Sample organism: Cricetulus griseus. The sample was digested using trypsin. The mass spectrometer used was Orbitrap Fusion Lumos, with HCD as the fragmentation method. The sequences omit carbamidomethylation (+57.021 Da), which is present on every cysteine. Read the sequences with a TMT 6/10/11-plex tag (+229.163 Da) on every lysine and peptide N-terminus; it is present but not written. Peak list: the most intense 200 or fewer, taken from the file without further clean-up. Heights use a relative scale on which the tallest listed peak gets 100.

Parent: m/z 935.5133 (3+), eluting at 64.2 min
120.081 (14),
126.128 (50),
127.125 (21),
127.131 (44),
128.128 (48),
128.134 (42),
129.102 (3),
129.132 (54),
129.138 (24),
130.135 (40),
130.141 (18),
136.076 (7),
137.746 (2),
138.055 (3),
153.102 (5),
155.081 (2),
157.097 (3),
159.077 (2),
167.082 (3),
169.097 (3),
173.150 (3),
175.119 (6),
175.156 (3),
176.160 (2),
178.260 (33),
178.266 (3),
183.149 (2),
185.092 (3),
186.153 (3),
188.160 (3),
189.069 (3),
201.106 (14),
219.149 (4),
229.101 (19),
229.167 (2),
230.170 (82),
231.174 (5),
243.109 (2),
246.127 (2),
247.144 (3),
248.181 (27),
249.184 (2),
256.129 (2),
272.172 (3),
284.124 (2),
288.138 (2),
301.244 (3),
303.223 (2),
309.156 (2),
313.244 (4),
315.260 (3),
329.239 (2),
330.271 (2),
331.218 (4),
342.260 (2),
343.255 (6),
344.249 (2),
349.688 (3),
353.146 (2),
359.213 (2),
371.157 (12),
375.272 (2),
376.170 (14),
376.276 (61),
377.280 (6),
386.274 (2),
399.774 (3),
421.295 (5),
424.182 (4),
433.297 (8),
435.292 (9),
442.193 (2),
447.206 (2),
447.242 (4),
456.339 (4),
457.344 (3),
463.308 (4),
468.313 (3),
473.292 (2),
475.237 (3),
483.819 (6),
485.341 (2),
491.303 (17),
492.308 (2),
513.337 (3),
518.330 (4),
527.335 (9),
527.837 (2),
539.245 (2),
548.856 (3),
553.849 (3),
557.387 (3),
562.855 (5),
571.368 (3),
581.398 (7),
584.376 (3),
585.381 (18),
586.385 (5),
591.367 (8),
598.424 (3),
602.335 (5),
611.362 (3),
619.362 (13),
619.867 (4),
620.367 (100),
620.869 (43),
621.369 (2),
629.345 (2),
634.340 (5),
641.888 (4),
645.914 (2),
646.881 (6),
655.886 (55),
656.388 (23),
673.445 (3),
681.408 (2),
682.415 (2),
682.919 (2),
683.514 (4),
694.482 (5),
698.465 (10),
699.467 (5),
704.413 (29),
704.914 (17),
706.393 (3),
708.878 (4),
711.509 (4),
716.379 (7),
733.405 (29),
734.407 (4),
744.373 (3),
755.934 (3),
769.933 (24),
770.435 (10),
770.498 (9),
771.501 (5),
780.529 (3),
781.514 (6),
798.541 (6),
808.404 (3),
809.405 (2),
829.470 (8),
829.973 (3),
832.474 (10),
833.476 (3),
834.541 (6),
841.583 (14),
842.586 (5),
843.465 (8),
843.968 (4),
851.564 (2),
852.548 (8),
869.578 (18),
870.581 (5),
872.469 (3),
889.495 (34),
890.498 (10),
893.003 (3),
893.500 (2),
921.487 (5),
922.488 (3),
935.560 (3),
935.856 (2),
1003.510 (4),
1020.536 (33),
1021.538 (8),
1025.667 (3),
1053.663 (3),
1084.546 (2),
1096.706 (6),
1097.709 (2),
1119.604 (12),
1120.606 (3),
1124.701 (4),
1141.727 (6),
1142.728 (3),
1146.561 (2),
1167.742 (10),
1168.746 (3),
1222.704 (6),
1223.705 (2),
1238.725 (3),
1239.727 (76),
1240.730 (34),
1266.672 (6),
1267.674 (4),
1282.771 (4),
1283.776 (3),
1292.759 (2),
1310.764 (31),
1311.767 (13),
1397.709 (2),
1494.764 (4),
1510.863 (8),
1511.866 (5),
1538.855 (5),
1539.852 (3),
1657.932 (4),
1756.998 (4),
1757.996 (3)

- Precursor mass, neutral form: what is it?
  Take the m/z, subtract 1.00728, multiply what remains by 3, and you get 2803.518 Da.

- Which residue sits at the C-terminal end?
  Lysine, K.

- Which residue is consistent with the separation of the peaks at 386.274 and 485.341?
  The separation is 99.067, consistent with valine (V) at residue mass 99.068.

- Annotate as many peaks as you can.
  376.276 y1, 491.303 y2, 619.362 y3, 733.405 y4, 832.474 y5, 889.495 y6, 1020.536 y7, 1119.604 y8, 1266.672 y9, 1397.709 y10, 1494.764 y11, 386.274 b1, 485.341 b2, 598.424 b3, 711.509 b4, 798.541 b5, 399.774 b5²⁺, 869.578 b6, 435.292 b6²⁺, 483.819 b7²⁺, 1053.663 b8, 527.335 b8²⁺, 1124.701 b9, 562.855 b9²⁺, 1239.727 b10, 620.367 b10²⁺, 1310.764 b11, 655.886 b11²⁺, 704.413 b12²⁺, 1538.855 b13, 769.933 b13²⁺, 843.465 b14²⁺, 893.003 b15²⁺, 473.292 y2-H2O, 602.335 y3-NH3, 716.379 y4-NH3, 872.469 y6-NH3, 1003.510 y7-NH3, 468.313 b2-NH3, 581.398 b3-NH3, 694.482 b4-NH3, 780.529 b5-H2O, 781.514 b5-NH3, 851.564 b6-H2O, 852.548 b6-NH3, 518.330 b8-H2O²⁺, 553.849 b9-H2O²⁺, 1222.704 b10-NH3, 611.362 b10-H2O²⁺, 1292.759 b11-H2O, 646.881 b11-H2O²⁺, 683.514 a4, 841.583 a6, 1025.667 a8, 1096.706 a9, 1282.771 a11, 1510.863 a13, 129.102 internal GV-CO, 157.097 internal GV, 159.077 internal SA, 167.082 internal PS-H2O, 169.097 internal AP, 185.092 internal PS, 189.069 internal MG, 201.106 internal PM-CO, 219.149 internal FV-CO, 229.101 internal PM, 243.109 internal NQ, 247.144 internal FV, 256.129 internal SAP, 284.124 internal DAP, 288.138 internal VMG, 371.157 internal PSAD, 376.170 internal PMF, 442.193 internal PSADA, 447.206 internal APMF, 475.237 internal PMFV, 539.245 internal PSADAP, 120.081 immonium F, 230.170 tag ion, 126.128 reporter, 127.125 reporter, 127.131 reporter, 128.128 reporter, 128.134 reporter, 129.132 reporter, 129.138 reporter, 130.135 reporter, 130.141 reporter, 231.174 tag ion iso1, 377.280 y1 iso1, 492.308 y2 iso1, 527.837 b8²⁺ iso1, 620.869 b10²⁺ iso1, 621.369 b10²⁺ iso2, 656.388 b11²⁺ iso1, 704.914 b12²⁺ iso1, 734.407 y4 iso1, 770.435 b13²⁺ iso1, 833.476 y5 iso1, 842.586 a6 iso1, 843.968 b14²⁺ iso1, 870.581 b6 iso1, 890.498 y6 iso1, 893.500 b15²⁺ iso1, 1021.538 y7 iso1, 1097.709 a9 iso1, 1120.606 y8 iso1, 1223.705 b10-NH3 iso1, 1240.730 b10 iso1, 1267.674 y9 iso1, 1283.776 a11 iso1, 1311.767 b11 iso1, 1511.866 a13 iso1, 1539.852 b13 iso1

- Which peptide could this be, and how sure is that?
  RVIISAPSADAPMFVMGVNQDK
Estimated confidence: very strong